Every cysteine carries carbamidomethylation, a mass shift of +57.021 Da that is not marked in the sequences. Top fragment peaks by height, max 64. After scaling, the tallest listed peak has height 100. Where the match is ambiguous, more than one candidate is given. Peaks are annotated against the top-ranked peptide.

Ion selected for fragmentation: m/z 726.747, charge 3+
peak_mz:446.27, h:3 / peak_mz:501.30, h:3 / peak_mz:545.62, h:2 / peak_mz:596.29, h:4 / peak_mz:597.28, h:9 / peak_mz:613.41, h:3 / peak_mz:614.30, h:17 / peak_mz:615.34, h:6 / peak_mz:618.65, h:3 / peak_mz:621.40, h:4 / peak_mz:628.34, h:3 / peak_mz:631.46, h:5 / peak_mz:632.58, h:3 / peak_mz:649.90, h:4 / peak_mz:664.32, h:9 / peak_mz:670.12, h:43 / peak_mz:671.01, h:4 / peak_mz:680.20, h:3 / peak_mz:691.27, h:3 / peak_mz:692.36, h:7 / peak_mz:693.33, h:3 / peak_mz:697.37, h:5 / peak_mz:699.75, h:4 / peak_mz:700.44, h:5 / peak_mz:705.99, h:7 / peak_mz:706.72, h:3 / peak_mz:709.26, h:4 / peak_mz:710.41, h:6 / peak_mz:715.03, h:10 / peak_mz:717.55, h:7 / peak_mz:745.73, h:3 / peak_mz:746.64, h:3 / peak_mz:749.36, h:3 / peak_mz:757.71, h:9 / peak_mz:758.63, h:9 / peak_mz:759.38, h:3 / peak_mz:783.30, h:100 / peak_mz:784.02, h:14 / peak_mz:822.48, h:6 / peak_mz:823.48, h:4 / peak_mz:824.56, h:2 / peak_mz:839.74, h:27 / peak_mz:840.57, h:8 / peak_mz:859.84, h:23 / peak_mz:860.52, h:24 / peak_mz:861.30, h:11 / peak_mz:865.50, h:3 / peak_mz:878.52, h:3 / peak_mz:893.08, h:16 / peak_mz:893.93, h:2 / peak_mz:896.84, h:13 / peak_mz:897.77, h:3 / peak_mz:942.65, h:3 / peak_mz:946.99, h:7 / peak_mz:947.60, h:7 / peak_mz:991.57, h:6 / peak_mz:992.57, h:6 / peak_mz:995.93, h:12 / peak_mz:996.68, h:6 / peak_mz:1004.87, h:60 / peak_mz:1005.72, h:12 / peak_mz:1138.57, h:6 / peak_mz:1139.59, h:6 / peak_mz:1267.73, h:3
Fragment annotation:
692.36 → y6+
942.65 → y8+ +HI
670.12 → y12++
783.30 → y14++ +LL
839.74 → y15++ +I
1004.87 → y18++ +DTN
501.30 → b5+
614.30 → b6+ +I
596.29 → b6-H2O+
597.28 → b6-NH3+
822.48 → b8-H2O+
896.84 → y16++ or b17++
995.93 → y18-H2O++ or y18-NH3++
615.34 → b6+ isotope
693.33 → y6+ isotope
Top candidate: AVDTNILLPLADHIAFSIVR, probability 90%
PTMs: none; Calculated monoisotopic mass: 2177.2208 Da; Share of listed intensity explained: 51%; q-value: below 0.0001; Order taken from the database: A1-V2, D3-N5, P9-D12, H13-I14, A15-R20

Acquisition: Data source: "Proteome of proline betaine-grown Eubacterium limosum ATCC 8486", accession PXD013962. Species sampled: Eubacterium limosum. Recorded for this sample: strain: ATCC 8486; material: cells; medium: defined medium with 50 mM proline betaine; treatment: growth substrate proline betaine. The protease used was trypsin. Instrument used: Orbitrap Fusion. Fragment tolerance: 0.5 m/z.